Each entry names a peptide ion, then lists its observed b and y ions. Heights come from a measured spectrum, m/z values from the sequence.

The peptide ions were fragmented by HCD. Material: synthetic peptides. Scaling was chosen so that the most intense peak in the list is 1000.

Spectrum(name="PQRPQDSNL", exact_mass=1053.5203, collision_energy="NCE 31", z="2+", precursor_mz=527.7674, mz_array=[132.102, 361.683, 382.220, 405.199, 462.220, 722.358, 809.390, 829.416, 923.433, 957.475], intensity_array=[204, 645, 602, 581, 1000, 527, 645, 452, 774, 753], ion=["y1", "b6^2", "b3", "b7^2", "b8^2", "b6", "b7", "y7", "b8", "y8"])

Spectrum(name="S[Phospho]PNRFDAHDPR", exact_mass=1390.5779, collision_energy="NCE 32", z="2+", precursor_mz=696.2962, mz_array=[175.119, 272.172, 595.295, 612.797, 857.390, 1120.421], intensity_array=[50, 1000, 20, 40, 10, 70], ion=["y1", "y2", "y5", "y10^2", "y7", "b9"])

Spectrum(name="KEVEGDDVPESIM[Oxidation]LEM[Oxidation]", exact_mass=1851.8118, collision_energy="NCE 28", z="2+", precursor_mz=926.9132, mz_array=[166.053, 258.145, 295.096, 357.213, 408.180, 486.256, 543.277, 555.215, 593.267, 649.809, 658.304, 668.299, 723.327, 755.331, 773.331, 779.869, 844.390, 872.400, 969.452, 981.427, 1080.495, 1098.495, 1185.527, 1298.611, 1445.646, 1558.730], intensity_array=[330, 20, 250, 100, 210, 70, 20, 310, 50, 20, 70, 50, 150, 120, 190, 30, 160, 1000, 30, 630, 30, 140, 80, 120, 40, 20], ion=["y1", "b2", "y2", "b3", "y3", "b4", "b5", "y4", "b11^2", "b12^2", "b6", "y5", "b13^2", "y6", "b7", "b14^2", "b15^2", "b8", "b9", "y8", "y9", "b10", "b11", "b12", "b13", "b14"])

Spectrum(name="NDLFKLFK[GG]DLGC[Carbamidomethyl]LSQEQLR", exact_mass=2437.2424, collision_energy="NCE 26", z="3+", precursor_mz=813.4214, mz_array=[175.119, 230.077, 288.203, 343.161, 416.262, 490.230, 517.258, 545.304, 545.769, 560.811, 602.311, 618.325, 673.363, 674.867, 703.377, 731.409, 760.395, 783.393, 839.935, 854.428, 873.479, 878.477, 883.451, 910.970, 947.480, 975.017, 1012.001, 1033.510, 1048.552, 1076.031, 1090.531, 1105.094, 1120.615, 1132.573, 1162.607, 1203.615, 1235.642, 1318.642, 1348.726], intensity_array=[180, 330, 90, 500, 90, 150, 120, 190, 70, 80, 230, 240, 270, 180, 140, 210, 1000, 220, 290, 290, 470, 310, 160, 280, 60, 310, 70, 300, 510, 60, 920, 150, 90, 120, 50, 120, 110, 120, 90], ion=["y1", "b2", "y2", "b3", "y3", "b4", "y8^2", "y4", "y9^2", "b8^2", "y10^2", "b5", "y5", "b10^2", "b11^2", "b6", "y6", "b12^2", "b13^2", "y13^2", "y7", "b7", "b14^2", "y14^2", "b15^2", "y15^2", "b16^2", "y8", "y16^2", "b17^2", "y9", "y17^2", "b8", "b18^2", "y18^2", "y10", "b9", "y11", "b10"])

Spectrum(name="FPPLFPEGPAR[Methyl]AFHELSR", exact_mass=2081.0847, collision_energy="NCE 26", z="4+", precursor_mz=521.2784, mz_array=[245.128, 375.235, 399.888, 418.895, 455.265, 494.260, 504.278, 543.283, 599.328, 602.334, 613.328, 627.839, 641.337, 645.679, 647.851, 692.360, 740.886, 814.421, 870.963], intensity_array=[260, 30, 20, 90, 40, 270, 50, 240, 50, 40, 1000, 160, 10, 130, 20, 80, 960, 520, 90], ion=["b2", "y3", "y10^3", "y11^3", "b4", "y13^3", "y4", "y14^3", "y10^2", "b5", "y16^3", "y11^2", "y5", "y17^3", "b12^2", "y12^2", "y13^2", "y14^2", "y15^2"])

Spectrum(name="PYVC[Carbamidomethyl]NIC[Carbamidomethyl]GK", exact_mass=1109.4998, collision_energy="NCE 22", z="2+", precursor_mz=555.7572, mz_array=[147.113, 204.134, 261.123, 360.192, 364.165, 425.699, 477.249, 507.231, 520.222, 591.292, 634.265, 747.349, 751.323, 850.391, 907.380, 1013.454], intensity_array=[50, 110, 600, 240, 130, 20, 40, 60, 50, 110, 20, 50, 460, 1000, 50, 340], ion=["y1", "y2", "b2", "b3", "y3", "y7^2", "y4", "y8^2", "b4", "y5", "b5", "b6", "y6", "y7", "b7", "y8"])

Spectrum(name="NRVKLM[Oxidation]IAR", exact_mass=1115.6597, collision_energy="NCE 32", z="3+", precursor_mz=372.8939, mz_array=[175.119, 246.156, 271.151, 306.203, 359.240, 370.220, 423.765, 436.263, 498.315, 506.276, 611.399, 619.360], intensity_array=[1000, 481, 469, 235, 889, 296, 25, 25, 852, 210, 74, 86], ion=["y1", "y2", "b2", "b5^2", "y3", "b3", "y7^2", "b7^2", "b4", "y4", "b5", "y5"])

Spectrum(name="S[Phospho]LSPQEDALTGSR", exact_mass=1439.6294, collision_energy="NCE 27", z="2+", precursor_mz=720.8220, mz_array=[175.119, 281.090, 319.172, 368.122, 420.220, 488.738, 533.304, 537.265, 580.781, 604.341, 719.368, 848.411, 976.469, 1073.522, 1160.554], intensity_array=[10, 100, 60, 110, 70, 20, 40, 1000, 210, 60, 90, 150, 70, 450, 40], ion=["y1", "b2", "y3", "b3", "y4", "y9^2", "y5", "y10^2", "y11^2", "y6", "y7", "y8", "y9", "y10", "y11"])